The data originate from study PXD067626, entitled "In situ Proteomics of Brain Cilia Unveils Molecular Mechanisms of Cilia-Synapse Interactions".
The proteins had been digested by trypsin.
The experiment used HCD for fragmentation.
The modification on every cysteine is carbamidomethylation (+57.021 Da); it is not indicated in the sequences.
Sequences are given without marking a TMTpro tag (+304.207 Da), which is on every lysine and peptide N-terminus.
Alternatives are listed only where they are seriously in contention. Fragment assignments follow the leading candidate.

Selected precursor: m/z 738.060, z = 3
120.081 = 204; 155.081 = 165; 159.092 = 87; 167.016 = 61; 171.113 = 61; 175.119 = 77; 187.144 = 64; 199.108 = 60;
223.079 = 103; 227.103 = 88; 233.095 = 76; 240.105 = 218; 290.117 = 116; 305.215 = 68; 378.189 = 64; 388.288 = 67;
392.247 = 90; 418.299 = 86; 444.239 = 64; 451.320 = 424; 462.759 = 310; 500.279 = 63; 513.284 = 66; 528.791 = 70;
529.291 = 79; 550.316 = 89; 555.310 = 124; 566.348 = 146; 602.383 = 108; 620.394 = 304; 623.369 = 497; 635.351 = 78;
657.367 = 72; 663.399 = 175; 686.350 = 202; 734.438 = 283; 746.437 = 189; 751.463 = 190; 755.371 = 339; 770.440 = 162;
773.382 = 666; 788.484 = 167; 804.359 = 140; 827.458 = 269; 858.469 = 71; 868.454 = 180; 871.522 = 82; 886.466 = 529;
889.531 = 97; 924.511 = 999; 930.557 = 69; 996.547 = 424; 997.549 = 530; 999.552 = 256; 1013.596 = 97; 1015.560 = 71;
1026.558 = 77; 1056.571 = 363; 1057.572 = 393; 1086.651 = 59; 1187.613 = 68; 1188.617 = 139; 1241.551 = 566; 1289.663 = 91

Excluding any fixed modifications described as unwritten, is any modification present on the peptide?
Nope.

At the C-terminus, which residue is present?
Lysine, i.e. K.

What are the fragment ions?
451.320  y1 +K
566.348  y2 +D
623.369  y3 +G
770.440  y4 +F
827.458  y5 +G
924.511  y6 +P
462.759  y6++
513.284  y7++ +T
392.247  b1 +S
555.310  b2 +Y
686.350  b3 +M
773.382  b4 +S
886.466  b5 +I
999.552  b6 +L
1056.571  b7 +G
1187.613  b8 +M
755.371  b4-H2O
868.454  b5-H2O
858.469  a5
155.081  int PG
171.113  int LG
199.108  int TP
233.095  int MT
290.117  int GMT
120.081  imm. F
305.215  cleaved tag
1057.572  b7 iso1

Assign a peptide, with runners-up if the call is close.
SYMSILGMTPGFGDK
Certainty: almost certain

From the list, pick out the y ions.
y1, y2, y3, y4, y5, y6 and y7.

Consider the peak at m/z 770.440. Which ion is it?
The signal at m/z 770.440 is annotated y4: the last 4 residues (FGDK), charge 1+.

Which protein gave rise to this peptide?
Glutamate dehydrogenase 1, mitochondrial (Glud1, P26443), residues 288 to 302.

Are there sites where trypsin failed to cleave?
None.